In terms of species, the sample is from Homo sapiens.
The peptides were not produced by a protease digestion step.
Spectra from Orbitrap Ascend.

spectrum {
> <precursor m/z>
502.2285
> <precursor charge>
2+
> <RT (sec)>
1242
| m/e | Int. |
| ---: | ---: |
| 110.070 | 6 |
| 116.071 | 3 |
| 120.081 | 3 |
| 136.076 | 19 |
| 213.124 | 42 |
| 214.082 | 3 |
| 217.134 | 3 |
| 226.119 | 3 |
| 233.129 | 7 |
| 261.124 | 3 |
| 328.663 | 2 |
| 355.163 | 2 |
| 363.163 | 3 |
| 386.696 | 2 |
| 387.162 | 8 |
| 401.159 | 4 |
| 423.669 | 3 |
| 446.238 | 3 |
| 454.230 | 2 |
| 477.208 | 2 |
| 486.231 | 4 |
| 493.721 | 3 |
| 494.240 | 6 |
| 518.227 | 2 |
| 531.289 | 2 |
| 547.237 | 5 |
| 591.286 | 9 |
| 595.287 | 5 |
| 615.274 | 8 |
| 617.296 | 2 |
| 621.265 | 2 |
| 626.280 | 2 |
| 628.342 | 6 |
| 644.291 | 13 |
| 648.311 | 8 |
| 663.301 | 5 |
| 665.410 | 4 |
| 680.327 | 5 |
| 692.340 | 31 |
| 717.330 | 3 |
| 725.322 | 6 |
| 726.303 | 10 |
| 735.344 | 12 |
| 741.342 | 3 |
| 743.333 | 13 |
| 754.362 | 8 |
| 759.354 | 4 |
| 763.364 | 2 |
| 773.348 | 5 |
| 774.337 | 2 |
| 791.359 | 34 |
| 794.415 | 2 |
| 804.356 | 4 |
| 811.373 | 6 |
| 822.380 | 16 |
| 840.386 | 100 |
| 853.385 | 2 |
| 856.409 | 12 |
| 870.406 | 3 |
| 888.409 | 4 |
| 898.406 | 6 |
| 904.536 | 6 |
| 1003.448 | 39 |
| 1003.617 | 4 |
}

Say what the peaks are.
y8 (840.386), p (1003.448), immonium Y (136.076), y8-H2O (822.380), y7 (743.333), y7-NH3 (726.303), int PQEVH (591.286), int PQEVHG (648.311), y4 (387.162), y6 (615.274), a2 (233.129), immonium H (110.070), int QEVH (494.240), b8 (898.406), b7 (811.373), y7-H2O (725.322), y5 (486.231), int PQ (226.119), b2 (261.124), a8 (870.406), y7-H2O 2+ (363.163), int PQE (355.163), b5 (617.296), b4 (518.227), int PQEV (454.230)

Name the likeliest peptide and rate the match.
{"YPQEVHGSS": "very high, 99%"}

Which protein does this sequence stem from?
Transcription factor 20 (TCF20, Q9UGU0), residues 17 to 25.

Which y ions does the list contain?
y4, y5, y6, y7 and y8.